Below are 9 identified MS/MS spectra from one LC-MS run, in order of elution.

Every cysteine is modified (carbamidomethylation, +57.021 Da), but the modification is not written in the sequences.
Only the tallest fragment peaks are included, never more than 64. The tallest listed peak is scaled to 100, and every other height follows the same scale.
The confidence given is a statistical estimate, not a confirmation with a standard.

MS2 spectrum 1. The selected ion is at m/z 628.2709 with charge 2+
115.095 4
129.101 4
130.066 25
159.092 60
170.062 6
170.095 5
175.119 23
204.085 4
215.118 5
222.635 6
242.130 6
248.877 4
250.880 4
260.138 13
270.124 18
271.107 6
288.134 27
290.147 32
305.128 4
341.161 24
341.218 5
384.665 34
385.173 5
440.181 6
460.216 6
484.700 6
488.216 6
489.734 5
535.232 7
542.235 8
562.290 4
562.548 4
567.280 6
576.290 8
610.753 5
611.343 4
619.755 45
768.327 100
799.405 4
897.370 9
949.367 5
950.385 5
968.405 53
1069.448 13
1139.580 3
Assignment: WTAEPEHDDR
Confidence: 99%
Alternatives: none found
PTMs: none | Theoretical neutral mass: 1254.5265 Da | Backbone bonds with an ion: 7 of 9 | Protein match: Cytochrome c1, heme protein, mitochondrial (PSYICH_LOCUS10182, A0A9P0D3K0) | Taxon: Psylliodes chrysocephalus | Stretches of unproven order: P5-E6, H7-D8
Assigned peaks: imm. W = 159.092, y1 = 175.119, a2 = 260.138, b2-H2O = 270.124, b2 = 288.134, y2 = 290.147, b3-H2O = 341.161, y6 2+ = 384.665, y7-H2O 2+ = 440.181, a4 = 460.216, y8 2+ = 484.700, b4 = 488.216, y9 2+ = 535.232, y4 = 542.235, precursor-NH3 2+ = 619.755, y6 = 768.327, y7 = 897.370, y8-H2O = 950.385, y8 = 968.405, y9 = 1069.448

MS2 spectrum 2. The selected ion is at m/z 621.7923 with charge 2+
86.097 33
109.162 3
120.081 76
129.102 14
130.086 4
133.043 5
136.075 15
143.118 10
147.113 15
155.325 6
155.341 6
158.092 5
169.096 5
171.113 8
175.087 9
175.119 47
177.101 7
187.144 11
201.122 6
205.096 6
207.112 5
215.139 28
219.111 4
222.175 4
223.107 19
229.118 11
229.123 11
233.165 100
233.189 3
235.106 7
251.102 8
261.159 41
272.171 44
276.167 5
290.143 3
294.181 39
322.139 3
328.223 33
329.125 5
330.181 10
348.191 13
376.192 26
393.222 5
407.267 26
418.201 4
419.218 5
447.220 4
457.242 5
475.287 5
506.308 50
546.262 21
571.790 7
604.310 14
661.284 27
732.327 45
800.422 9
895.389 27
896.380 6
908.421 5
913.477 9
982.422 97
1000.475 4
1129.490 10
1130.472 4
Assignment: LFSYADQQDR
Confidence: 99%
Alternatives: none found
PTMs: none | Theoretical neutral mass: 1241.5677 Da | Backbone bonds with an ion: 9 of 9 | Protein match: Vacuolar protein sorting-associated protein VTA1-like protein (PSYICH_LOCUS6112, A0A9P0CR36) | Taxon: Psylliodes chrysocephalus | Stretches of unproven order: none
Assigned peaks: imm. L/I = 86.097, imm. F = 120.081, imm. Y = 136.075, y1-NH3 = 158.092, y1 = 175.119, internal FS-CO = 207.112, internal SY-CO = 223.107, a2 = 233.165, internal FS = 235.106, internal SY = 251.102, b2 = 261.159, y2 = 290.143, y5-H2O 2+ = 322.139, b3-H2O = 330.181, b3 = 348.191, y3 = 418.201, y4 = 546.262, y5 = 661.284, y6 = 732.327, y7 = 895.389, y8 = 982.422, y9 = 1129.490

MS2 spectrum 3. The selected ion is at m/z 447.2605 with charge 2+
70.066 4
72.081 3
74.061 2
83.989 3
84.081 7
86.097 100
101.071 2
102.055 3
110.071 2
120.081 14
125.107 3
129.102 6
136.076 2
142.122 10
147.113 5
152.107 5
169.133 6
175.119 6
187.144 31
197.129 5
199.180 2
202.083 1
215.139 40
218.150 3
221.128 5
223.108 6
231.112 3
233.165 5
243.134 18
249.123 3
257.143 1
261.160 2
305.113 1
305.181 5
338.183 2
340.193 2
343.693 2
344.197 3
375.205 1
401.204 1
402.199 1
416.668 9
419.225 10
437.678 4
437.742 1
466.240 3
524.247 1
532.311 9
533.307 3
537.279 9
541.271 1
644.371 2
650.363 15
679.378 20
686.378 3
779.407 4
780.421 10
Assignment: LTFINSAK
Confidence: 99%
Alternatives: none found
PTMs: none | Theoretical neutral mass: 892.5018 Da | Backbone bonds with an ion: 7 of 7 | Protein match: GH18 domain-containing protein (PSYICH_LOCUS14918, A0A9P0D5I4) | Taxon: Psylliodes chrysocephalus | Stretches of unproven order: none
Assigned peaks: imm. T = 74.061, imm. K-NH3 = 84.081, imm. L/I = 86.097, imm. F = 120.081, y1-H2O = 129.102, y1 = 147.113, a2 = 187.144, b2-H2O = 197.129, internal NS = 202.083, b2 = 215.139, y2 = 218.150, internal TF-CO = 221.128, internal TF-H2O = 231.112, internal FI-CO = 233.165, internal TF = 249.123, internal FI = 261.160, y3 = 305.181, y6 2+ = 340.193, b3-H2O = 344.197, internal FIN = 375.205, y4-NH3 = 402.199, y4 = 419.225, y5 = 532.311, y6 = 679.378, y7 = 780.421
Further peaks fit a co-eluting peptide: LELAQYR, 2+, precursor 446.75. Ions: y1 = 175.119, b2 = 243.134, y2 = 338.183, y3 = 466.240, y4 = 537.279, y5 = 650.363, y6 = 779.407

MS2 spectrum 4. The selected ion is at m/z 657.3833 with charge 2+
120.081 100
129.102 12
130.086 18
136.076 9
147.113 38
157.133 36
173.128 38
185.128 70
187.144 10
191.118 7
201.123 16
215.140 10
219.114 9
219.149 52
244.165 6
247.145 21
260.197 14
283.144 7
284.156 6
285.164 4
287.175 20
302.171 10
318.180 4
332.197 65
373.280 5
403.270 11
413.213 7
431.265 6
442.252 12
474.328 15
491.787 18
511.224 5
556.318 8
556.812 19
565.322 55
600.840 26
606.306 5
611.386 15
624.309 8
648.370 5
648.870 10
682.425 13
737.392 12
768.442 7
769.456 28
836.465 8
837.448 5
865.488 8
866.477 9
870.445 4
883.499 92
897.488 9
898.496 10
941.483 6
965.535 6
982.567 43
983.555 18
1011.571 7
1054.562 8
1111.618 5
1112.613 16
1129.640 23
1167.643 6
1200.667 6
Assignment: LAFVNSAHTLIK
Confidence: 99%
Alternatives: none found
PTMs: none | Theoretical neutral mass: 1312.7503 Da | Backbone bonds with an ion: 11 of 11 | Protein match: GH18 domain-containing protein (PSYICH_LOCUS14919, A0A9P0D8C6) | Taxon: Psylliodes chrysocephalus | Stretches of unproven order: none
Assigned peaks: imm. F = 120.081, y1-H2O = 129.102, y1-NH3 = 130.086, y1 = 147.113, a2 = 157.133, b2 = 185.128, internal TL-CO = 187.144, internal AF-CO = 191.118, internal TL = 215.140, internal AF = 219.114, internal FV-CO = 219.149, internal FV = 247.145, y2 = 260.197, internal AFV = 318.180, b3 = 332.197, y3 = 373.280, a4 = 403.270, b4 = 431.265, y8 2+ = 442.252, y4 = 474.328, y9 2+ = 491.787, y10-H2O 2+ = 556.318, y10-NH3 2+ = 556.812, y10 2+ = 565.322, y11 2+ = 600.840, y5 = 611.386, precursor-NH3 2+ = 648.870, y6 = 682.425, y7 = 769.456, y8-H2O = 865.488, y8-NH3 = 866.477, y8 = 883.499, b9 = 941.483, y9-NH3 = 965.535, y9 = 982.567, b10 = 1054.562, y10-H2O = 1111.618, y10-NH3 = 1112.613, y10 = 1129.640, b11 = 1167.643, y11 = 1200.667

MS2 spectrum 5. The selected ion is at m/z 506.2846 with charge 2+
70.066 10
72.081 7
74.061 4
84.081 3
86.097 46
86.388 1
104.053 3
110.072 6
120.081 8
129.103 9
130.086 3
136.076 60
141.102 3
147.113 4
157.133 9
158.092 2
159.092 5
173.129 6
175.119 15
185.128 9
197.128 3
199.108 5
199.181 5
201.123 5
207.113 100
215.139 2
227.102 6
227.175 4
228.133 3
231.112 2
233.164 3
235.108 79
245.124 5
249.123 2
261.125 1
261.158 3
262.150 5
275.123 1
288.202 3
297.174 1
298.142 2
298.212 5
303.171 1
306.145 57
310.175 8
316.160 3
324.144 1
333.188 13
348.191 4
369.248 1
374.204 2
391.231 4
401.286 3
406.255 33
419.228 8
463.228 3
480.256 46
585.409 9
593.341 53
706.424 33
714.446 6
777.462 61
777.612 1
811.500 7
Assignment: AYALLFASR
Confidence: 99%
Alternatives: none found
PTMs: none | Theoretical neutral mass: 1010.5549 Da | Backbone bonds with an ion: 7 of 8 | Protein match: Peroxisomal multifunctional enzyme type 2 (PSYICH_LOCUS8535, A0A9P0GF57) | Taxon: Psylliodes chrysocephalus | Stretches of unproven order: A1-Y2
Assigned peaks: imm. L/I = 86.097, imm. F = 120.081, imm. Y = 136.076, internal AL-CO = 157.133, y1-NH3 = 158.092, y1 = 175.119, internal AL = 185.128, internal LL-CO = 199.181, a2 = 207.113, internal LL = 227.175, internal LF-CO = 233.164, b2 = 235.108, y2-NH3 = 245.124, internal LF = 261.158, y2 = 262.150, y5 2+ = 297.174, internal ALL = 298.212, b3 = 306.145, y3-NH3 = 316.160, y3 = 333.188, internal YAL = 348.191, a4 = 391.231, b4 = 419.228, y4-NH3 = 463.228, y4 = 480.256, y5 = 593.341, y6 = 706.424, y7 = 777.462

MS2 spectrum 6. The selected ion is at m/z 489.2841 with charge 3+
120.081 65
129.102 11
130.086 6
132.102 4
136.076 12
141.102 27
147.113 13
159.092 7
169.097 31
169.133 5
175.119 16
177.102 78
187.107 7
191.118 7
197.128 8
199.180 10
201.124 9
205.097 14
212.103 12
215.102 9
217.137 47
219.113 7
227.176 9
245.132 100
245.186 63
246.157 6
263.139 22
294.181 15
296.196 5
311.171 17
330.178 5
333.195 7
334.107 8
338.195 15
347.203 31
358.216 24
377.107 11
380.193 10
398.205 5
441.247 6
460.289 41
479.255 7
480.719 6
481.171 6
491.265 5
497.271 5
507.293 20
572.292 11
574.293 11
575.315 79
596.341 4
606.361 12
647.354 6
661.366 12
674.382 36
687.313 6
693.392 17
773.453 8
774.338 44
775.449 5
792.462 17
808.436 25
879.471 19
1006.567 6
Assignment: VPVPNVSVVDLTAR
Confidence: 99%
Alternatives: none found
PTMs: none | Theoretical neutral mass: 1464.8300 Da | Backbone bonds with an ion: 11 of 13 | Protein match: Glyceraldehyde-3-phosphate dehydrogenase (PSYICH_LOCUS6819, A0A9P0CQT7) | Taxon: Psylliodes chrysocephalus | Stretches of unproven order: V1-P2, P4-N5
Assigned peaks: a2 = 169.133, y1 = 175.119, b2 = 197.128, y2 = 246.157, internal PVP = 294.181, b3 = 296.196, internal VPN = 311.171, y3-NH3 = 330.178, y3 = 347.203, internal PNVS = 398.205, y4 = 460.289, internal PNVSV = 497.271, b5 = 507.293, y5 = 575.315, internal PNVSVV = 596.341, b6 = 606.361, y6 = 674.382, b7 = 693.392, y7 = 773.453, b8 = 792.462, b10 = 1006.567

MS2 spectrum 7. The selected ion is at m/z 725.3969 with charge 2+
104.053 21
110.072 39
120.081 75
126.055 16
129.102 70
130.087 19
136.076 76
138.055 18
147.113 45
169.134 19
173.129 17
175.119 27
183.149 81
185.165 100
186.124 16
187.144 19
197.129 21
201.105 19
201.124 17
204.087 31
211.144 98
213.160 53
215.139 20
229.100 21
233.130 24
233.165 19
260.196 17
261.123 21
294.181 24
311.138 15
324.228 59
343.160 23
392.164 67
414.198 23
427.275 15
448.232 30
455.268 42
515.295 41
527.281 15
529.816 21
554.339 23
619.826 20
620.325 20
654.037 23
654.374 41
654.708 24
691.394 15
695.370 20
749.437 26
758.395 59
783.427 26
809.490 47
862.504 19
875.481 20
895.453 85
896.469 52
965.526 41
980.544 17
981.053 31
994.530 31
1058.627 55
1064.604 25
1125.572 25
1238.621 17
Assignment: MPYPVITAM(+15.99)GILK
Confidence: 99%
Alternatives: none found
PTMs: oxidation on M9 | Theoretical neutral mass: 1448.7771 Da | Backbone bonds with an ion: 5 of 12 | Protein match: fumarate hydratase (PSYICH_LOCUS5614, A0A9P0GC51) | Taxon: Psylliodes chrysocephalus | Stretches of unproven order: M1-P2, P4-V5, I6-I11
Assigned peaks: imm. M = 104.053, y1-H2O = 129.102, y1-NH3 = 130.087, imm. Y = 136.076, y1 = 147.113, a2 = 201.105, b2 = 229.100, y2 = 260.196, b3 = 392.164, y10 2+ = 529.816, y8 = 862.504, y10 = 1058.627

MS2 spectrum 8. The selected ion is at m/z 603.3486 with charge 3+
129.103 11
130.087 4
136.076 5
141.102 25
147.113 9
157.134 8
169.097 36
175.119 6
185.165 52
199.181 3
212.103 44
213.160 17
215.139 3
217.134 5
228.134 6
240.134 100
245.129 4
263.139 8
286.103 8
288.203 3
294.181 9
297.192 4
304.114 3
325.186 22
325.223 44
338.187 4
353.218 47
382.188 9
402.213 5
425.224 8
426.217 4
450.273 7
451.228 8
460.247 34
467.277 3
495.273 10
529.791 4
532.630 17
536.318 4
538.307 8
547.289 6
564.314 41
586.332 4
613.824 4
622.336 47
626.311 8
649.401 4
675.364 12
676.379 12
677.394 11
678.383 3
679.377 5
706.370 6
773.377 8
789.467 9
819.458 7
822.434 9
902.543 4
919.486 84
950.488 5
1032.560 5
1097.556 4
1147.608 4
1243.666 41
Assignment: LVPAAIPNIPFHIMFK
Confidence: 99%
Alternatives: none found
PTMs: none | Theoretical neutral mass: 1807.0219 Da | Backbone bonds with an ion: 9 of 15 | Protein match: Minor histocompatibility antigen H13 (PSYICH_LOCUS3776, A0A9P0CP11) | Taxon: Psylliodes chrysocephalus | Stretches of unproven order: L1-V2, P3-I6, P7-I9
Assigned peaks: y1-H2O = 129.103, y1-NH3 = 130.087, y1 = 147.113, a2 = 185.165, b2 = 213.160, internal PAA = 240.134, y2 = 294.181, internal IPN = 325.186, y5 2+ = 338.187, internal PAAI = 353.218, internal PFH = 382.188, y3 = 425.224, internal PAAIP = 450.273, y7 2+ = 460.247, internal IPFH = 495.273, y14 3+ = 532.630, y4 = 538.307, internal PAAIPN = 564.314, y10-NH3 2+ = 613.824, y10 2+ = 622.336, internal PFHIM = 626.311, y5 = 675.364, internal PNIPFH = 706.370, internal PFHIMF = 773.377, y6 = 822.434, y7 = 919.486, y10 = 1243.666

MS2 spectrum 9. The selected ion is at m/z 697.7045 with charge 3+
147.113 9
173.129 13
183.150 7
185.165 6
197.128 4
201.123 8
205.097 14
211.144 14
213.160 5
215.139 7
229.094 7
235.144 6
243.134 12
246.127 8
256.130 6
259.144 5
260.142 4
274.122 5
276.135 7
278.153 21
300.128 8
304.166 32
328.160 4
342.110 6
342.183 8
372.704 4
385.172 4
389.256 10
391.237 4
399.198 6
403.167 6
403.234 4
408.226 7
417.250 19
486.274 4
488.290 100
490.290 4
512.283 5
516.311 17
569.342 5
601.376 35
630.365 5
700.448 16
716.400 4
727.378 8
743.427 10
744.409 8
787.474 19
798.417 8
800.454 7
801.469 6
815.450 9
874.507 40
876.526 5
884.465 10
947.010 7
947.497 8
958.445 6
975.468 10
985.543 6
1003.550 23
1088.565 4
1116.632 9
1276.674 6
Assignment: FGVIVNNACLESSVLPLMK
Confidence: 99%
Alternatives: none found
PTMs: only the fixed ones | Theoretical neutral mass: 2090.0904 Da | Backbone bonds with an ion: 16 of 18 | Protein match: Phosphoribosylformylglycinamidine synthase (PSYICH_LOCUS4758, A0A9P0CKA6) | Taxon: Psylliodes chrysocephalus | Stretches of unproven order: F1-G2, V5-N6
Assigned peaks: y1 = 147.113, internal LP-CO = 183.150, internal VI-CO = 185.165, b2 = 205.097, internal LP = 211.144, internal VI = 213.160, internal LE-CO = 215.139, internal NN = 229.094, internal LE = 243.134, internal CL-CO = 246.127, y2-H2O = 260.142, internal CL = 274.122, y2 = 278.153, internal NNA = 300.128, b3 = 304.166, internal VNN = 328.160, internal PLM = 342.183, a4 = 389.256, y3 = 391.237, internal VNNA = 399.198, internal CLE = 403.167, b4 = 417.250, y4 = 488.290, y5 = 601.376, b6 = 630.365, y6 = 700.448, b7-NH3 = 727.378, b7 = 744.409, y7 = 787.474, b8-NH3 = 798.417, y8 = 874.507, b9-NH3 = 958.445, b9 = 975.468, y9-H2O = 985.543, y9 = 1003.550, b10 = 1088.565, y10 = 1116.632, y11 = 1276.674

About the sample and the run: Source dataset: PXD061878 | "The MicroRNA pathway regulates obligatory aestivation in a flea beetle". The sample originates from Psylliodes chrysocephalus. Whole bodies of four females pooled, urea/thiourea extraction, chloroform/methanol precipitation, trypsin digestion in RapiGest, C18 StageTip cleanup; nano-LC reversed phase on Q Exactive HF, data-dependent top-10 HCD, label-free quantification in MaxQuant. Sample details: material: whole body, adult females (pool of 4). The proteins were cleaved with trypsin. MS2 fragmentation method: HCD.